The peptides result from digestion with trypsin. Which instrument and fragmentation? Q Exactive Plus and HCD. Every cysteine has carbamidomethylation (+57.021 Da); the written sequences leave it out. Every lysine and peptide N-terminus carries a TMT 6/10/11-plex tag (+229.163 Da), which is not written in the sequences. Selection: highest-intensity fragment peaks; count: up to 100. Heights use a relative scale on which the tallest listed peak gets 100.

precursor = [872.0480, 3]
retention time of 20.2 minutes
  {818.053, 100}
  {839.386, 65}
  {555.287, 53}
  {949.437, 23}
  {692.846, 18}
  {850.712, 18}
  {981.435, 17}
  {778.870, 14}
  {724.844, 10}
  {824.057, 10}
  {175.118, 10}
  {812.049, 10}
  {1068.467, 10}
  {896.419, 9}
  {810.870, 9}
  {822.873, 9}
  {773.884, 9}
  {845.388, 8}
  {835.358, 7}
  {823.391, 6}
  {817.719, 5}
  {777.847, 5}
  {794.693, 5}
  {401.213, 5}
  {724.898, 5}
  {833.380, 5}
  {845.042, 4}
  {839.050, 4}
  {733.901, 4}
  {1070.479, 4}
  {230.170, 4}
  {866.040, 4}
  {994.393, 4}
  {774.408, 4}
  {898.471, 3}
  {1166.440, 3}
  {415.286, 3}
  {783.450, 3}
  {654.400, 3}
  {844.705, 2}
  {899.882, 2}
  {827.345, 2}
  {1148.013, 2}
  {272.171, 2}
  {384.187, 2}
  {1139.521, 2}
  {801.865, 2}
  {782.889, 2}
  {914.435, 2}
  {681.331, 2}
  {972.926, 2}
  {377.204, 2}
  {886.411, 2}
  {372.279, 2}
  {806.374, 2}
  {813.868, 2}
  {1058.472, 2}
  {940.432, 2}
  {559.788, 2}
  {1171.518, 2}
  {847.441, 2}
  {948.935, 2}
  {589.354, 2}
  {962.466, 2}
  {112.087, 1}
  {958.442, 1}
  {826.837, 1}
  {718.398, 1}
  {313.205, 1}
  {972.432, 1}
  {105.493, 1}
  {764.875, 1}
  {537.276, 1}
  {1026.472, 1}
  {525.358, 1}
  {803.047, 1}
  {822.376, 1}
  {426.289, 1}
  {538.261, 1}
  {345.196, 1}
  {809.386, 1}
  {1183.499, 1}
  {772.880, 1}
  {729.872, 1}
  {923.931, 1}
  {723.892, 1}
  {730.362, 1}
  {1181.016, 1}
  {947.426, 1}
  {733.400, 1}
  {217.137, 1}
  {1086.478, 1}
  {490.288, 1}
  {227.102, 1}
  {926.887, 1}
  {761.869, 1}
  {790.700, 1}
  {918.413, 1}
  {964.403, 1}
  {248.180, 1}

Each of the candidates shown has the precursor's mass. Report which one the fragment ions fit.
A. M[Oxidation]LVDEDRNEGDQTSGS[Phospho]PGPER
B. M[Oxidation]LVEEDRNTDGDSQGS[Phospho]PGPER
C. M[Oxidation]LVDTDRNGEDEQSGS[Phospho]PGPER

B fits best.

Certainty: almost certain, 98%
Fragment assignments:
mz,ion
112.087,R-NH3 immonium
175.118,y1
227.102,internal-PE
230.170,whole tag
377.204,b1
384.187,y3-NH3
401.213,y3
426.289,b2-CH4SO
490.288,b2
525.358,b3-CH4SO
537.276,y5-H2O
538.261,y5-NH3
555.287,y5
559.788,b7²⁺
589.354,b3
654.400,b4-CH4SO
681.331,y7-H3PO4
718.398,b4
724.844,b10²⁺
777.847,y15-H3PO4²⁺
801.865,b12-H2O²⁺
809.386,y8-H3PO4
810.870,b12²⁺
826.837,y15²⁺
827.345,y15²⁺ 13C
835.358,y16-H3PO4²⁺
839.386,parent-H3PO4³⁺
845.388,b13-H2O²⁺
847.441,b5
850.712,parent-CH4SO³⁺
866.040,parent-H2O³⁺
896.419,y9-H3PO4
898.471,b6-CH4SO
899.882,y17-H3PO4²⁺
918.413,b14²⁺
962.466,b6
964.403,y18-H3PO4²⁺
981.435,b16-H3PO4²⁺
994.393,y9
1058.472,b18-H3PO4²⁺
1068.467,y11-H3PO4
1070.479,y20-H3PO4²⁺
1166.440,y11
1171.518,b20-H3PO4²⁺
1183.499,y12-H3PO4